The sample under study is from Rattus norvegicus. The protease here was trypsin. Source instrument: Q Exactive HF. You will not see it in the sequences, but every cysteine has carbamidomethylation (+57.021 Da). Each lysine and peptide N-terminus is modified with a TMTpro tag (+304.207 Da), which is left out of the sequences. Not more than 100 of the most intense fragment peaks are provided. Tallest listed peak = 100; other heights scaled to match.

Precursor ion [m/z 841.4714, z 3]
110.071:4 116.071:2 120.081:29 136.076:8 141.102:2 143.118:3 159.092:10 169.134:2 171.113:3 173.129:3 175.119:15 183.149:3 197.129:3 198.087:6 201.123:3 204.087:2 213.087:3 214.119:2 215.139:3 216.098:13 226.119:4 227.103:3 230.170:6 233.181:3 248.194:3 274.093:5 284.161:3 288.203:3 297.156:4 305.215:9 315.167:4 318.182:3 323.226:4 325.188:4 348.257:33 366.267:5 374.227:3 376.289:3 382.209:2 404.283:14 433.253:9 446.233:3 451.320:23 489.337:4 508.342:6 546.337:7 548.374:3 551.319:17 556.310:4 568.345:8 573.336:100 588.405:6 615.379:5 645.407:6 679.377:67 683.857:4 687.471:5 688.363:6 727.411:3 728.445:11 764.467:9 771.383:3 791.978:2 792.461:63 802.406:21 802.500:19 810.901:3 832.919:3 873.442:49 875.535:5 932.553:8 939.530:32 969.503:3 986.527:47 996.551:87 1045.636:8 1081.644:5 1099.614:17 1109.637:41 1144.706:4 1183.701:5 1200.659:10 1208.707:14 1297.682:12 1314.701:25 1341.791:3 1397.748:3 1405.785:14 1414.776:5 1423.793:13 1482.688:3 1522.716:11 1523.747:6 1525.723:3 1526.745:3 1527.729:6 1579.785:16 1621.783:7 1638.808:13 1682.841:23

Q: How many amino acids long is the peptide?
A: It contains 20 residues.

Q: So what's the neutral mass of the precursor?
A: The expression (m/z − 1.00728) × 3 evaluates to 2521.392 Da.

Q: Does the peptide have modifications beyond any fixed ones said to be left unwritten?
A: Yes. Modification entry: oxidation on M2.

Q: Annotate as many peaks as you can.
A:
  175.12 y1
  288.20 y2
  573.34 y5
  688.36 y6
  802.41 y7
  873.44 y8
  986.53 y9
  1099.61 y10
  1200.66 y11
  1314.70 y12
  404.28 b1
  551.32 b2
  679.38 b3
  792.46 b4
  939.53 b5
  996.55 b6
  1109.64 b7
  1208.71 b8
  1423.79 b10
  556.31 y5-NH3
  969.50 y9-NH3
  1297.68 y12-NH3
  615.38 b3-CH4SO
  875.54 b5-CH4SO
  932.55 b6-CH4SO
  1045.64 b7-CH4SO
  1144.71 b8-CH4SO
  1405.79 b10-H2O
  376.29 a1
  764.47 a4
  1081.64 a7
  143.12 GL-CO internal
  171.11 GL internal
  173.13 SL-CO internal
  197.13 TL-H2O internal
  198.09 NT-H2O internal
  201.12 SL internal
  213.09 DP internal
  214.12 VN internal
  215.14 TL internal
  216.10 NT internal
  297.16 VNT-H2O internal
  315.17 VNT internal
  318.18 LFG internal
  120.08 immonium F
  305.22 tag ion

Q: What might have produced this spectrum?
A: VM[Oxidation]QLFGLVNTLLANDPTSLR (prob. 0.99)